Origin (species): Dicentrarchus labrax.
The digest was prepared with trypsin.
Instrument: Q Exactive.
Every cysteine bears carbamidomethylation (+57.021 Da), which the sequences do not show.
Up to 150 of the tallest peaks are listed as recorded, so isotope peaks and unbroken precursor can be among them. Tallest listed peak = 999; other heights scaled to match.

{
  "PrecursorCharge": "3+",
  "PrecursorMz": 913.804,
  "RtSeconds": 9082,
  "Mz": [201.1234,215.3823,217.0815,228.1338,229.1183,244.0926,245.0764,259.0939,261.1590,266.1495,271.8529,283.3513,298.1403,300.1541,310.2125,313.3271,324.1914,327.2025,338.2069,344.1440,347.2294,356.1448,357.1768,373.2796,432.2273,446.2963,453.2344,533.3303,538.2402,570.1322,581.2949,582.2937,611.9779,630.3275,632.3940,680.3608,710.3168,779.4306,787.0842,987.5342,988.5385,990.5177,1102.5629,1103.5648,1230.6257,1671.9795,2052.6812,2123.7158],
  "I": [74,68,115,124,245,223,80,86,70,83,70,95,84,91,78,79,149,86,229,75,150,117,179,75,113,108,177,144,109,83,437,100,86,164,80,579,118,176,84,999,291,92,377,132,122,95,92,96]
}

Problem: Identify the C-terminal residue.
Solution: Lysine [K].

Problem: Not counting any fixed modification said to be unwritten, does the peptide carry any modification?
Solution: Yes, it has cyclisation to pyroglutamate on the N-terminus.

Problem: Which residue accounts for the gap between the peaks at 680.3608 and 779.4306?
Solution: Taking the difference yields 99.0698, in agreement with valine (V), residue mass 99.0684.

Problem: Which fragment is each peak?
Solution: 201.12 -> int(LS) | 217.08 -> int(SE) | 228.13 -> int(QV) | 229.12 -> int(ID) | 244.09 -> int(DQ) | 259.09 -> int(EE) | 310.21 -> a3 | 327.20 -> int(QVV) | 338.21 -> b3 | 347.23 -> y3 | 356.14 -> int(PEE) | 357.18 -> int(IDQ) | 446.30 -> y4 | 453.23 -> b4 | 533.33 -> y5 | 581.29 -> b5 | 582.29 -> b5 iso1 | 632.39 -> y6 | 680.36 -> b6 | 779.43 -> b7 | 987.53 -> y9 | 988.54 -> y9 iso1 | 990.52 -> b9-H2O | 1102.56 -> y10 | 1103.56 -> y10 iso1 | 1230.63 -> y11

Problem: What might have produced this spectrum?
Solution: [Gln->pyro-Glu]-QLIDQVVQTALSETQDPEEVSVTVK
Probability: 99%

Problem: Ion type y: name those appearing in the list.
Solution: y3, y4, y5, y6, y9, y10 and y11.